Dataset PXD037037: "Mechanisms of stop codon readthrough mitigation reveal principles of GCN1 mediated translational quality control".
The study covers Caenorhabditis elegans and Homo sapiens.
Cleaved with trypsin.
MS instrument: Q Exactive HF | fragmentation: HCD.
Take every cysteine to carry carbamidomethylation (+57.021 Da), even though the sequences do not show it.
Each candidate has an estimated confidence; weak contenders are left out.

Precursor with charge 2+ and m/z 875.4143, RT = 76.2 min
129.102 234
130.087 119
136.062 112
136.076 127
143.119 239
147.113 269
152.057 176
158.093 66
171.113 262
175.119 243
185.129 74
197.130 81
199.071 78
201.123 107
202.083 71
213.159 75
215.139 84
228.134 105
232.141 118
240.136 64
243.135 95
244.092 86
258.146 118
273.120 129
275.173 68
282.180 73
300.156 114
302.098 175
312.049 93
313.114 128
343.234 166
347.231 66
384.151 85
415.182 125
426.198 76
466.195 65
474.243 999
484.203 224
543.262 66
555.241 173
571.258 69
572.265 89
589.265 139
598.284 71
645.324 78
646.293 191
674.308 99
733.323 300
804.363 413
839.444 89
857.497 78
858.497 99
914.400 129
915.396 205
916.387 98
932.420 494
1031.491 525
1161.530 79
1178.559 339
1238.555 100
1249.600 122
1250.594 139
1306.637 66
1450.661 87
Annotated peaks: a2 143.119, y1-NH3 158.093, b2 171.113, y1 175.119, int(SN) 202.083, int(LE-CO) 215.139, int(VQ) 228.134, y2 232.141, int(LE) 243.135, int(N[Deamidated]GA) 244.092, int(SNA) 273.120, b3 300.156, y5 474.243, b5-NH3 484.203, b6-NH3 555.241, b6 572.265, y6 589.265, y7 646.293, y8 733.323, y9 804.363, y10-H2O 914.400, y10-NH3 915.396, y10 932.420, y11 1031.491, y12-NH3 1161.530, y12 1178.559, y13 1249.600, y13 iso1 1250.594, y15 1450.661
Ranked matches: {"GLESNAFVQASGN[Deamidated]GANGR": "confident"}
Elemental formula: C71H112N24O28; Monoisotopic mass: 1748.8078 Da; Intensity explained: 63%; Cleavages seen: 13 of 17; Protein: Histone H1.4 (hil-4, O17536); Species: Caenorhabditis elegans; Precursor neutral mass: 1748.814 Da